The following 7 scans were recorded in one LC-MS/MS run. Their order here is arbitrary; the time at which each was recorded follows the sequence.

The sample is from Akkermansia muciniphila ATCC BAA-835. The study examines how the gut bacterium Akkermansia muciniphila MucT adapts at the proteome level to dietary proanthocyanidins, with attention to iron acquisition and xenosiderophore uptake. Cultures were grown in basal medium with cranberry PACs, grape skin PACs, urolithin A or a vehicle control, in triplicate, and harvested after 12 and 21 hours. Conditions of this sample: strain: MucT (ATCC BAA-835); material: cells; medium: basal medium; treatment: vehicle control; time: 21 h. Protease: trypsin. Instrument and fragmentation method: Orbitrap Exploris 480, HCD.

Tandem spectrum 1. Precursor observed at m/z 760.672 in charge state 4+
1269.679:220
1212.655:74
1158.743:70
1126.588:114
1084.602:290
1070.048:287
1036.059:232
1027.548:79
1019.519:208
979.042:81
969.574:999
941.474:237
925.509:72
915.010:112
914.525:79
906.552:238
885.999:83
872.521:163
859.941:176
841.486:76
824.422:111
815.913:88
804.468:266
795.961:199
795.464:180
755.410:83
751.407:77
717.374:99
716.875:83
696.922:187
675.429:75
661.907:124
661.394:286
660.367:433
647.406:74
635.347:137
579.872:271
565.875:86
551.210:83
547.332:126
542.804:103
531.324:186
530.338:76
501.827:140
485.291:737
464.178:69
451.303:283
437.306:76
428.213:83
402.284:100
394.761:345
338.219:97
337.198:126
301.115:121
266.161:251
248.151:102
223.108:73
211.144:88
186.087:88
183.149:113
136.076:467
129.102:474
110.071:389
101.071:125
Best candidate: HKAPIKLITGVYAQSYGQDPLVEEVRK
Est. probability: 0.99
Fragment assignments: [(101.071, "imm(Q)"), (110.071, "imm(H)"), (129.102, "y1-18"), (136.076, "imm(Y)"), (183.149, "PI-28 internal"), (186.087, "GQ internal"), (211.144, "PI internal"), (248.151, "b2-18"), (266.161, "b2"), (301.115, "GQD internal"), (337.198, "b3"), (338.219, "b6^2"), (394.761, "b7^2"), (402.284, "y3"), (451.303, "b8^2"), (464.178, "YGQD internal"), (485.291, "y8^2"), (501.827, "b9^2"), (530.338, "b10^2"), (531.324, "y4"), (542.804, "y9^2"), (547.332, "b5"), (579.872, "b11^2"), (635.347, "y11^2"), (660.367, "y5"), (675.429, "b6"), (696.922, "b13^2"), (716.875, "y12^2"), (717.374, "y12^2 13C"), (795.464, "b15-18^2"), (795.961, "b15-17^2"), (804.468, "b15^2"), (815.913, "y14-17^2"), (824.422, "y14^2"), (859.941, "y15^2"), (872.521, "y7"), (885.999, "b16^2"), (925.509, "y25^3"), (941.474, "y16^2"), (969.574, "y8"), (1019.519, "y18^2"), (1027.548, "b19-17^2"), (1036.059, "b19^2"), (1070.048, "y19^2"), (1084.602, "y9"), (1126.588, "y20^2"), (1158.743, "b11"), (1212.655, "y10"), (1269.679, "y11")]
Retention time: 27.5 min

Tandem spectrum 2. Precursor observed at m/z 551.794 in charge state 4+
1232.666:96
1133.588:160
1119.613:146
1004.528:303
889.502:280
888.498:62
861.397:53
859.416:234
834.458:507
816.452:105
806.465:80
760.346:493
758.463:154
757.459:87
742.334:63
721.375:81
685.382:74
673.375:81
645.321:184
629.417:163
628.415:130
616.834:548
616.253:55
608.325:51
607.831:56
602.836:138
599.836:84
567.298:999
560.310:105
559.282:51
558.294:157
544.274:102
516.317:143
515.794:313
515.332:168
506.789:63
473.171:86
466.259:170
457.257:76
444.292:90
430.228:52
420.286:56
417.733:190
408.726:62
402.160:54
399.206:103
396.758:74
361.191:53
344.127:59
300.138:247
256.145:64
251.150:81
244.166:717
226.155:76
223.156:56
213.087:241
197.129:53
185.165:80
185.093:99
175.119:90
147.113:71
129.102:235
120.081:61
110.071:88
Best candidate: EAHRLNIPVCVLVDTNADPK
Est. probability: 0.99
Fragment assignments: [(110.071, "imm(H)"), (129.102, "y1-18"), (147.113, "y1"), (185.093, "DP-28 internal"), (197.129, "PV internal"), (213.087, "DP internal"), (226.155, "y2-18"), (244.166, "y2"), (300.138, "PVC internal"), (361.191, "b6^2"), (399.206, "PVCV internal"), (402.160, "DTNA internal"), (408.726, "b7-18^2"), (417.733, "b7^2"), (430.228, "y4"), (457.257, "b8-18^2"), (466.259, "b8^2"), (506.789, "b9-18^2"), (515.794, "b9^2"), (544.274, "y5"), (558.294, "b10-18^2"), (567.298, "b10^2"), (607.831, "b11-18^2"), (608.325, "b11-17^2"), (616.834, "b11^2"), (645.321, "y6"), (673.375, "b12^2"), (721.375, "b6"), (742.334, "y7-18"), (760.346, "y7"), (806.465, "a7"), (816.452, "b7-18"), (834.458, "b7"), (859.416, "y8"), (1133.588, "b10"), (1232.666, "b11")]
Retention time: 31.1 min

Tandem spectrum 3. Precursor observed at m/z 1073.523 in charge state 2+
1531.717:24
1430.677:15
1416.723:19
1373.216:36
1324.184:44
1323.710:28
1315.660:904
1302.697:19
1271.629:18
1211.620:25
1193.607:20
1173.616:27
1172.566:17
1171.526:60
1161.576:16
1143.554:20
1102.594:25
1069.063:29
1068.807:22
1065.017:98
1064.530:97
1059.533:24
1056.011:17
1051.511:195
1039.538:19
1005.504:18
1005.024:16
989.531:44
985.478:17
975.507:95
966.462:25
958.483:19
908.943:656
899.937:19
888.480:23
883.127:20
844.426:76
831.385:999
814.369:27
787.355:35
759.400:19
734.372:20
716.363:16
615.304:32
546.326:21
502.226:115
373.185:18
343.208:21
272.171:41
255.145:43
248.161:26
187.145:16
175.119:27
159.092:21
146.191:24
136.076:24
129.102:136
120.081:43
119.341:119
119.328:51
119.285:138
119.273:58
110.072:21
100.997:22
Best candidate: TLDERTDPGWPTTWFAPR
Est. probability: 0.99
Fragment assignments: [(120.081, "imm(F)"), (159.092, "imm(W)"), (175.119, "y1"), (187.145, "a2"), (255.145, "y2-17"), (272.171, "y2"), (343.208, "y3"), (373.185, "RTD internal"), (502.226, "DERT internal"), (615.304, "b5"), (716.363, "b6"), (759.400, "y6-18"), (814.369, "b7-17"), (831.385, "b7"), (844.426, "y14^2"), (899.937, "y15-18^2"), (908.943, "y15^2"), (958.483, "y8-17"), (966.462, "y16^2"), (975.507, "y8"), (985.478, "b9"), (1064.530, "prec-18^2"), (1065.017, "prec-17^2"), (1143.554, "y9-18"), (1161.576, "y9"), (1171.526, "b10"), (1315.660, "y11"), (1430.677, "y12"), (1531.717, "y13")]
Retention time: 38.7 min

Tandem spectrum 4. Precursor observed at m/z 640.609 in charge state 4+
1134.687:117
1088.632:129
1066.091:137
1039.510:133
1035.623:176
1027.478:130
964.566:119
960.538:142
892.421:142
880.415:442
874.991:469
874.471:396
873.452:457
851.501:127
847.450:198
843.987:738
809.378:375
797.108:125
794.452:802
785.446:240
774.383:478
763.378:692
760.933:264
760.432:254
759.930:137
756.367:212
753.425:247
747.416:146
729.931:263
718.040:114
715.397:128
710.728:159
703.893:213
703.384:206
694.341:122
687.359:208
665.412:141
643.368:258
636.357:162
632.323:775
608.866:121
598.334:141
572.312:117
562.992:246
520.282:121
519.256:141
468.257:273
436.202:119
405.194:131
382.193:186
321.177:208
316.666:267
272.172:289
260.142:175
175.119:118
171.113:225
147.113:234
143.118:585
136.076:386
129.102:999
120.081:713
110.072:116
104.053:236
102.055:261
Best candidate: GIMKAADSVVEELKKISKPVDSSK
Est. probability: 0.99
Fragment assignments: [(102.055, "imm(E)"), (104.053, "imm(M)"), (129.102, "y1-18"), (143.118, "a2"), (147.113, "y1"), (171.113, "b2"), (260.142, "MK internal"), (316.666, "y6^2"), (321.177, "y3"), (436.202, "y4"), (562.992, "y15^3"), (608.866, "y11^2"), (632.323, "y6"), (636.357, "prec-17^4"), (643.368, "b18^3"), (665.412, "y12^2"), (710.728, "y20^3"), (729.931, "y13^2"), (753.425, "y21^3"), (756.367, "b8-18"), (774.383, "b8"), (785.446, "y14-18^2"), (794.452, "y14^2"), (797.108, "y22^3"), (843.987, "y15^2"), (847.450, "y8"), (873.452, "b9"), (960.538, "y9"), (1088.632, "y10")]
Retention time: 35.9 min

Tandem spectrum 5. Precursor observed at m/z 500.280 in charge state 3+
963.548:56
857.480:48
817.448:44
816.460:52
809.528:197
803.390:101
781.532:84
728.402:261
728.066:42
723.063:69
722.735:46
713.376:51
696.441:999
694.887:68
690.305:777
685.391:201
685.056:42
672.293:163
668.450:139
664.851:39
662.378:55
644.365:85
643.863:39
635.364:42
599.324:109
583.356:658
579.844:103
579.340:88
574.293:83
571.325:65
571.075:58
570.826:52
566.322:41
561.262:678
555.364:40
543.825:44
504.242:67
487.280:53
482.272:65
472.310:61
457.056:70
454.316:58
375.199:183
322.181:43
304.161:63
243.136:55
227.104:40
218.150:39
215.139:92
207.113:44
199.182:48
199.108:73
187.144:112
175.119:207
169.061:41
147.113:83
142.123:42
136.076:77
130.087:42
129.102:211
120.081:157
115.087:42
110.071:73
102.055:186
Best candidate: ARLIELIEGEAER
Est. probability: 0.99
Fragment assignments: [(102.055, "imm(E)"), (175.119, "y1"), (215.139, "IE-28 internal"), (243.136, "IE internal"), (304.161, "y2"), (375.199, "y3"), (454.316, "b4"), (504.242, "y4"), (555.364, "a5"), (561.262, "y5"), (583.356, "b5"), (668.450, "a6"), (672.293, "y6-18"), (690.305, "y6"), (696.441, "b6"), (781.532, "a7"), (803.390, "y7"), (809.528, "b7")]
Retention time: 33.0 min

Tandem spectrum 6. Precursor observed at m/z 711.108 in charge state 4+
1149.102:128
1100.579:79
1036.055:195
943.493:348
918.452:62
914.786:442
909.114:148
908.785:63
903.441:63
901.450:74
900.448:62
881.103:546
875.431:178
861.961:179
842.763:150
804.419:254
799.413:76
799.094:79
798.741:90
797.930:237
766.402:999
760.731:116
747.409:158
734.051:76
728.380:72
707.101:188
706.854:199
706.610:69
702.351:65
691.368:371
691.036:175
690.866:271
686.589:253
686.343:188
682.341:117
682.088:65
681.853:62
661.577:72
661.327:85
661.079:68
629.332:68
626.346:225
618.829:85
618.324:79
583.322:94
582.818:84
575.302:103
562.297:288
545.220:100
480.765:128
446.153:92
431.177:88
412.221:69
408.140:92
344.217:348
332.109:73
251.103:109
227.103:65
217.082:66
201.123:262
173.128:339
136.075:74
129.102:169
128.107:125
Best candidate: VTDDNPEGKYQTLEKYGTDLTARAR
Est. probability: 0.99
Fragment assignments: [(136.075, "imm(Y)"), (173.128, "a2"), (201.123, "b2"), (217.082, "TD internal"), (227.103, "PE internal"), (332.109, "TDD internal"), (344.217, "y6^2"), (412.221, "PEGK internal"), (431.177, "b4"), (446.153, "TDDN internal"), (480.765, "y9^2"), (545.220, "b5"), (562.297, "y10^2"), (626.346, "y11^2"), (629.332, "y16^3"), (661.079, "y23^4"), (661.327, "y23^4 13C"), (661.577, "y23^4 13C2"), (686.343, "y24^4"), (686.589, "y24^4 13C"), (690.866, "y12^2"), (691.036, "y18^3"), (691.368, "y18^3 13C"), (706.610, "prec-18^4"), (706.854, "prec-17^4"), (707.101, "prec-17^4 13C"), (734.051, "y19^3"), (747.409, "y13^2"), (766.402, "y20^3"), (797.930, "y14^2"), (804.419, "y21^3"), (842.763, "y22^3"), (861.961, "y15^2"), (881.103, "y23^3"), (914.786, "y24^3"), (943.493, "y16^2"), (1036.055, "y18^2"), (1100.579, "y19^2"), (1149.102, "y20^2")]
Retention time: 27.5 min

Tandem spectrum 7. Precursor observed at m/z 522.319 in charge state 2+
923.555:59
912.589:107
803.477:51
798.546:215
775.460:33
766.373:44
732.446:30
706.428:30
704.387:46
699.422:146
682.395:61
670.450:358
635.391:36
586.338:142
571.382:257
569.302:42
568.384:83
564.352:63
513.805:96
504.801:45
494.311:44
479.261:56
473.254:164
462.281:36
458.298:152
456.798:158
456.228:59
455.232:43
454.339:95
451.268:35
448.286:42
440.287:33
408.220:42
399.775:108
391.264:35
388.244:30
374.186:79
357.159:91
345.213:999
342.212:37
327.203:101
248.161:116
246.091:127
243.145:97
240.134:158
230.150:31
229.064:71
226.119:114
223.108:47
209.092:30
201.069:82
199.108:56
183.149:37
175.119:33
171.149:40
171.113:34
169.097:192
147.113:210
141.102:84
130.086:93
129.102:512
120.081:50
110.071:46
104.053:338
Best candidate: MNKVLIPTK
Est. probability: 0.99
Fragment assignments: [(104.053, "imm(M)"), (129.102, "y1-18"), (130.086, "y1-17"), (147.113, "y1"), (171.113, "PT-28 internal"), (199.108, "PT internal"), (229.064, "b2-17"), (230.150, "y2-18"), (243.145, "NK internal"), (246.091, "b2"), (248.161, "y2"), (327.203, "y3-18"), (342.212, "NKV internal"), (345.213, "y3"), (357.159, "b3-17"), (374.186, "b3"), (391.264, "y7-17^2"), (399.775, "y7^2"), (440.287, "y4-18"), (448.286, "y8-17^2"), (454.339, "KVLI internal"), (456.228, "b4-17"), (456.798, "y8^2"), (458.298, "y4"), (473.254, "b4"), (513.805, "prec-17^2"), (571.382, "y5"), (586.338, "b5"), (670.450, "y6"), (682.395, "b6-17"), (699.422, "b6"), (798.546, "y7"), (912.589, "y8")]
Retention time: 15.4 min